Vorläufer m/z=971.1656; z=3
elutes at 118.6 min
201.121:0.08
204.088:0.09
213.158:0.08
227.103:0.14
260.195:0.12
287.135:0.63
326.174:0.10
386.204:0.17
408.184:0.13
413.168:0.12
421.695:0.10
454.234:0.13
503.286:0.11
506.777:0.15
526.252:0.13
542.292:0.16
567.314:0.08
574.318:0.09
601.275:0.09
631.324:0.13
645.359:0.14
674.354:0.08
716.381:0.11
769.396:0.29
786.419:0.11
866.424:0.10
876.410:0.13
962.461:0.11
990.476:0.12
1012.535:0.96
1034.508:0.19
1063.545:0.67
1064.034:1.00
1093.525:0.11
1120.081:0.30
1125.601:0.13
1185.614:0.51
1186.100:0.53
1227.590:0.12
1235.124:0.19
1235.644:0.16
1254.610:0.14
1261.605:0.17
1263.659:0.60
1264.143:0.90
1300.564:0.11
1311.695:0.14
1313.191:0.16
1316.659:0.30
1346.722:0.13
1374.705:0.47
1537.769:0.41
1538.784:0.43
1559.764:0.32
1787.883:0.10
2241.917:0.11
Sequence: TGQVGVMLPEVQLPEGELPAQAAAGADLK with a sodium ion in place of a proton (+21.982 Da) (unlocalised)
Match confidence: high, 90%
Source protein: Protein AHNAK2 isoform X2 (Ahnak2, A0A9J7FZR3)
Peak annotations:
1012.535 → y11
1063.545 → y21^2+
287.135 → b3
1263.659 → y25^2+
1185.614 → y23^2+
1374.705 → b13
1538.784 → y16 isotope
1537.769 → y16
1120.081 → y22^2+
769.396 → y16^2+
1034.508 → b10
1235.124 → y24^2+
386.204 → b4
1261.605 → b12
1313.191 → y26^2+
542.292 → b6
506.777 → y11^2+
1311.695 → y14
227.103 → int(PE)
645.359 → y7
526.252 → int(PEGEL)
260.195 → y2
413.168 → int(PEGE)
503.286 → y5
786.419 → b8
716.381 → y8
574.318 → y6

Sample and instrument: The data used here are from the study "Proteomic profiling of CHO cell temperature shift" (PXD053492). Sample origin: Cricetulus griseus. Sample conditions: strain: CHO-K1 (monoclonal antibody producing); material: cells; medium: SFM-II; treatment: 37 °C (no shift). Proteolytic enzyme: trypsin. The mass spectrometer used was Orbitrap Eclipse, with HCD as the fragmentation method.